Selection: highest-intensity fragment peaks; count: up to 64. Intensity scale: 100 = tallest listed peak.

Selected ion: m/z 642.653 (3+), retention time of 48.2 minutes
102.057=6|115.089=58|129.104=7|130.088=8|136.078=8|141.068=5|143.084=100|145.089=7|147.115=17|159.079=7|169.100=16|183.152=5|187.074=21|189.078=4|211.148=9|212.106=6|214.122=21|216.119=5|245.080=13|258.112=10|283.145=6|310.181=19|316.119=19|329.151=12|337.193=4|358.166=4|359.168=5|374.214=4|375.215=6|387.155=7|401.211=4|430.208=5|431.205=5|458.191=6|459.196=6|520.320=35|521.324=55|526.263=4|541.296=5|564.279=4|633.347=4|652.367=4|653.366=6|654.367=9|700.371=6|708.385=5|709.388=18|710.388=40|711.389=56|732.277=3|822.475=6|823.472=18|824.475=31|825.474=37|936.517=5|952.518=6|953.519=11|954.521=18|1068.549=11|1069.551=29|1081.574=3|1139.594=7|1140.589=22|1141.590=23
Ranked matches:
- (+57.02)-WC(+57.02)AAEGLPNAVTLSDHK [30%]
Precursor neutral mass: 1924.937 Da
Peak identities: 102.057 (immonium E), 129.104 (y1-H2O), 130.088 (y1-NH3), 147.115 (y1), 216.119 (a1), 541.296 (y10²⁺), 700.371 (y6), 732.277 (b6), 1081.574 (y10)

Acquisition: Sample details: material: bacterial cells; medium: meat simulation medium; time: exponential growth phase. For digestion, trypsin was used. MS instrument: Q Exactive HF-X | fragmentation: HCD.